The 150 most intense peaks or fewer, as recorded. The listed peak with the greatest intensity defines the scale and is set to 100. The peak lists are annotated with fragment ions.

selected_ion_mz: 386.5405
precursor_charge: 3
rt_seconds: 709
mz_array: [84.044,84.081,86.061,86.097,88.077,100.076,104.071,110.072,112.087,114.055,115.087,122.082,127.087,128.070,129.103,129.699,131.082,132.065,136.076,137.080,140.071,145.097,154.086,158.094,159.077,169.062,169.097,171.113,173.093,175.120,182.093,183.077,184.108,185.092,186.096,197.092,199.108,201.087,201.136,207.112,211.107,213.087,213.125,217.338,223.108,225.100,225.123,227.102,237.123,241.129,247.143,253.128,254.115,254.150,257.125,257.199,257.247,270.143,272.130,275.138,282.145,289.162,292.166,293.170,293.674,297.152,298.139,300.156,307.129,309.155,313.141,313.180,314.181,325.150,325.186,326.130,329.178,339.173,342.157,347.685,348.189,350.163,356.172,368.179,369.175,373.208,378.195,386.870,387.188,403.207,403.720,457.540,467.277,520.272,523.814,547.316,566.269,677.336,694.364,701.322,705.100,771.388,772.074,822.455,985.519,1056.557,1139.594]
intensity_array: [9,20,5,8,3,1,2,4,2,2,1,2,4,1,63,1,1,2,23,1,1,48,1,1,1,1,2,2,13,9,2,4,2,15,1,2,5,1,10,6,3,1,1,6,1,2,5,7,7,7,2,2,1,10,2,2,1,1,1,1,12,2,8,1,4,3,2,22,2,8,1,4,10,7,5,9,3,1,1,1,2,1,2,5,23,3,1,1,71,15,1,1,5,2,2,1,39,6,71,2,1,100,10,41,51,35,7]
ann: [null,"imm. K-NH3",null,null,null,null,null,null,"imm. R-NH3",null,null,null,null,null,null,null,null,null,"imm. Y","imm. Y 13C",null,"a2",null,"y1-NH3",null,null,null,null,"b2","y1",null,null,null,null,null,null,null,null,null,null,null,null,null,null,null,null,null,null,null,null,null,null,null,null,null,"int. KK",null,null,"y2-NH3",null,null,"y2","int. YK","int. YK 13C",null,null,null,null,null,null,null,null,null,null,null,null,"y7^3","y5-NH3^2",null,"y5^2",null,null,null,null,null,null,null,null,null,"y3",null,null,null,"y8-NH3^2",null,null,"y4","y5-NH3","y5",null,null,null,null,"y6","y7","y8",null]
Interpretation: TAYKKYNNR
Confidence: 99%
Close rivals: none
Chemical formula: C51H80N16O15 | Share of listed intensity explained: 42% | Bond coverage: 8 of 8 | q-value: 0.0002 | Protein: Polymerase delta-interacting protein 3 (POLDIP3, Q9BY77) | Organism: Homo sapiens | Residues the ladder does not order: none

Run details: Biological source: Homo sapiens. Sample details: extract: MHC class I immunoprecipitated peptides. The peptides went into the measurement without being digested by a protease. Tandem mass spectra were obtained on orbitrap.